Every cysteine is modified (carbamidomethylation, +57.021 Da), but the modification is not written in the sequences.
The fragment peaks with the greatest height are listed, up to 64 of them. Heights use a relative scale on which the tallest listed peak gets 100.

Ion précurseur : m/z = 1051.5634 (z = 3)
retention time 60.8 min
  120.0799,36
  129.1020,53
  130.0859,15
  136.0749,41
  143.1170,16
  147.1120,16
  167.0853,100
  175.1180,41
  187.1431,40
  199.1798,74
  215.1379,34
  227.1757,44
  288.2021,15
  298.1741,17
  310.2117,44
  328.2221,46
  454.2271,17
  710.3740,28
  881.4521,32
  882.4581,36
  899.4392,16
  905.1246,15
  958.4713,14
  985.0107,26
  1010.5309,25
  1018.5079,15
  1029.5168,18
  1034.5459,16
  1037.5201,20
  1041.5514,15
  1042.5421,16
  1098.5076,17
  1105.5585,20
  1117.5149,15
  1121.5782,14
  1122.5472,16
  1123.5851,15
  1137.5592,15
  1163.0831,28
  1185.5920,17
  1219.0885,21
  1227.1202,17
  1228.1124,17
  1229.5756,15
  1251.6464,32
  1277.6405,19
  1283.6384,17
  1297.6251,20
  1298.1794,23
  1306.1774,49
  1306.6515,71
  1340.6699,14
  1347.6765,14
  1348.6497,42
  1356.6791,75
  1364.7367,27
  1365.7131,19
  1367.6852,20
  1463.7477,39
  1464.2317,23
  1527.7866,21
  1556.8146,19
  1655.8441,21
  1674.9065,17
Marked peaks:
y24++	1356.6791
a2+	199.1798
y1-H2O+	129.1020
y23++	1306.1774
b3+	328.2221
b2+	227.1757
b3-H2O+	310.2117
Imm-Y	136.0749
int(IT-CO)	187.1431
y26++	1463.7477
int(IT)	215.1379
y11+	1251.6464
y20++	1163.0831
y6+	710.3740
y12+	1364.7367
y17++	985.0107
y9+	1010.5309
y13+	1527.7866
y14+	1655.8441
y23-NH3++	1297.6251
y22++	1277.6405
y4+	454.2271
y21++	1227.1202
y1+	147.1120
y1-NH3+	130.0859
y18++	1041.5514
y24-H2O++	1347.6765
y10-NH3+	1121.5782
Suggested sequence: IITITGTQDQIQNAQYLLQNSVKQYSGK, probability 90%
Mods: none | Formula: C138H226N38O46 | Calculated mass: 3151.6513 Da | Matched intensity: 51% | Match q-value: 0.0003 | Source protein: Heterogeneous nuclear ribonucleoprotein K (HNRNPK, P61978) | Residues: 434-461 | Taxon: Homo sapiens

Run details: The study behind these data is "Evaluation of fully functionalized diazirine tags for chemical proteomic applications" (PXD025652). Sample from Homo sapiens. Proteins were cut into peptides with trypsin. Measured on Orbitrap Fusion Lumos (HCD).